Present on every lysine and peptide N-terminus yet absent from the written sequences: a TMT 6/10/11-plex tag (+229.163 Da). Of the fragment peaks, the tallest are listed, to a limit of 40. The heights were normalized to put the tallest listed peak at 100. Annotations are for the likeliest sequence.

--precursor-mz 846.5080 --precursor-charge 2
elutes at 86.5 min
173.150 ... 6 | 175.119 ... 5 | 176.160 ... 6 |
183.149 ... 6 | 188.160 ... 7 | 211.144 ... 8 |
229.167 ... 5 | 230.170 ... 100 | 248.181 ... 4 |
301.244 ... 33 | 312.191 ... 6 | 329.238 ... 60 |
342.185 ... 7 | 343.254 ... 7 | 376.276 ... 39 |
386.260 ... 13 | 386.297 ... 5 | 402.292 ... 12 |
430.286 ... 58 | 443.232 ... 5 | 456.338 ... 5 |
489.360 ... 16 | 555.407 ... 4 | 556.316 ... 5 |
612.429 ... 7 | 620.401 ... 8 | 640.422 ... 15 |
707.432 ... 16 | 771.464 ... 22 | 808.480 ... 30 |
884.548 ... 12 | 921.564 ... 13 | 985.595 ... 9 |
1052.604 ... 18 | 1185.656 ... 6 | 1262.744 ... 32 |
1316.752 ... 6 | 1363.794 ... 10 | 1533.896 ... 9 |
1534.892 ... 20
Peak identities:
183.149	int(PI-28)
211.144	int(PI)
230.170	intact tag
301.244	a1
312.191	int(TPI)
329.238	b1
342.185	int(PIM)
376.276	y1
402.292	a2
430.286	b2
443.232	int(TPIM)
489.360	y2
556.316	int(PIMIT)
612.429	a4
620.401	y3
640.422	b4
707.432	y4
771.464	b5
808.480	y5
884.548	b6
921.564	y6
985.595	b7
1052.604	y7
1185.656	b9-18
1262.744	y9
1316.752	b10
1363.794	y10
Best hit: VTPIMITSMLK
Certainty: very high
Close rivals: none
Modified residues: only the fixed ones
Elemental formula: C71[13C]8H140N14[15N]2O19S2
Calculated monoisotopic mass: 1691.0131 Da
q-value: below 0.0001
Protein: Titin (TTN, A0A5F5PKC5)
Measured neutral mass: 1691.001 Da

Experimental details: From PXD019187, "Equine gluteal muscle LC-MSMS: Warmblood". Organism(s): Equus caballus. The digesting enzyme was trypsin. Instrument: Q Exactive HF.